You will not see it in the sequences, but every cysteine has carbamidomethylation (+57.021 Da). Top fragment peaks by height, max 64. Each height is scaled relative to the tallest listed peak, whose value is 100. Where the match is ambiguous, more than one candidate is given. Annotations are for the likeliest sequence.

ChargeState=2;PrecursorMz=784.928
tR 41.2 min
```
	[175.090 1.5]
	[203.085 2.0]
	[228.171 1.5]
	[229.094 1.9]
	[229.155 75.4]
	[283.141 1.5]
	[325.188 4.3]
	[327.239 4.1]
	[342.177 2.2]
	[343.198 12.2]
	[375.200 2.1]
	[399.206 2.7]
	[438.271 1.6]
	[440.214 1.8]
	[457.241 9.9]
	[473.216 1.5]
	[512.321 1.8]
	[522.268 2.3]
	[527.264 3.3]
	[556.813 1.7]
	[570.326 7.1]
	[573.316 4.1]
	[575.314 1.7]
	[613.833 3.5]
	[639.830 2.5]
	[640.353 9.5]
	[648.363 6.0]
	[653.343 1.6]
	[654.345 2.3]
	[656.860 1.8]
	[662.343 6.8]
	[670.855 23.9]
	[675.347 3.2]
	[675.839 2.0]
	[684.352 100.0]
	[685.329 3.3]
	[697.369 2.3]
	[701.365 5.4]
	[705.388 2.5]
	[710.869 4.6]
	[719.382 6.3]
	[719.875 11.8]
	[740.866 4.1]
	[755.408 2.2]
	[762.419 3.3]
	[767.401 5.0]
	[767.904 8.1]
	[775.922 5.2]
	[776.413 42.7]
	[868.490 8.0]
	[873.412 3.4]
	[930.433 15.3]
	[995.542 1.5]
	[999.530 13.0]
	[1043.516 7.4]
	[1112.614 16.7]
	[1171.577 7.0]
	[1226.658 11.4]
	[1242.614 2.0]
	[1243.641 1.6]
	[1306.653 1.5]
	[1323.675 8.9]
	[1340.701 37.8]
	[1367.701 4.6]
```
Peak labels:
* 229.155 = y2+
* 776.413 = precursor-NH3++
* 1340.701 = b12+
* 670.855 = b12++
* 1112.614 = b10+
* 999.530 = b9+
* 343.198 = y3+
* 1226.658 = b11+
* 457.241 = y4+
* 1323.675 = b12-NH3+
* 868.490 = b8+
* 570.326 = y5+
* 662.343 = b12-NH3++
* 719.382 = b13++
* 701.365 = y6+
* 775.922 = precursor-H2O++
* 710.869 = b13-NH3++
* 325.188 = y3-H2O+
* 327.239 = b3+
* 613.833 = b11++
* 342.177 = int INN
* 755.408 = b7+
* 1242.614 = y11+
* 229.094 = int NN
* 512.321 = b5+
* 440.214 = y4-NH3+
* 556.813 = b10++
* 473.216 = int MINN
* 228.171 = b2+
Candidates, best first:
1. KVVGQQDLMINNPL (99%)
Mods: none
Formula: C68H117N19O21S
Calculated monoisotopic mass: 1567.8392 Da
Matched intensity: 58%
Precursor neutral mass: 1567.841 Da
Order not shown by the fragments: K1-V2, G4-Q5, Q6-D7

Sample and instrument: The sample: run type: standard. Fragmentation mode: HCD. Source: synthetic peptides.